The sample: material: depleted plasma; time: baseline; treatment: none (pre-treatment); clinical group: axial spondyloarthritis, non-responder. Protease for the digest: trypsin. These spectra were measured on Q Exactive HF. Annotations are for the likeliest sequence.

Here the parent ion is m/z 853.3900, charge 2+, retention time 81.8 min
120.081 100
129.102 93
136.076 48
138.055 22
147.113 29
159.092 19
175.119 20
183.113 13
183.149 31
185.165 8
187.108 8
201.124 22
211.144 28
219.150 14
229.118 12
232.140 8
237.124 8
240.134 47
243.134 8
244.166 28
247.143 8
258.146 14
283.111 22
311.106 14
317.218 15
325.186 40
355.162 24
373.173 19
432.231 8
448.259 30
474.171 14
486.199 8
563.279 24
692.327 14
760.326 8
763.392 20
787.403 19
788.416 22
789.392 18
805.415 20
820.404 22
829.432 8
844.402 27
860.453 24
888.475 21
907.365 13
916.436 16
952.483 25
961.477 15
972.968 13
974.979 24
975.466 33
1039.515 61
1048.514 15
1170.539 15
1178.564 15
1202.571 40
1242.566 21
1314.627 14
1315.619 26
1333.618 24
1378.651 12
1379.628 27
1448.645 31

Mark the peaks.
y1 +K (147.113), y3 +GL (317.218), y4 +M (448.259), y6 +ED (692.327), y7 +L (805.415), y8 +F (952.483), y9 +S (1039.515), y10 +Y (1202.571), y11 +M (1333.618), y12 +D (1448.645), b2 +EK (258.146), b3 +D (373.173), y1-H2O (129.102), y7-H2O (787.403), b2-H2O (240.134), b3-H2O (355.162), b4-H2O (486.199), internal-LE (243.134), imm(F) (120.081), imm(Y) (136.076)

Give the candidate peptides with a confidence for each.
EKDMYSFLEDMGLK - 99%

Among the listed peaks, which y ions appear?
y1, y3, y4, y6, y7, y8, y9, y10, y11 and y12.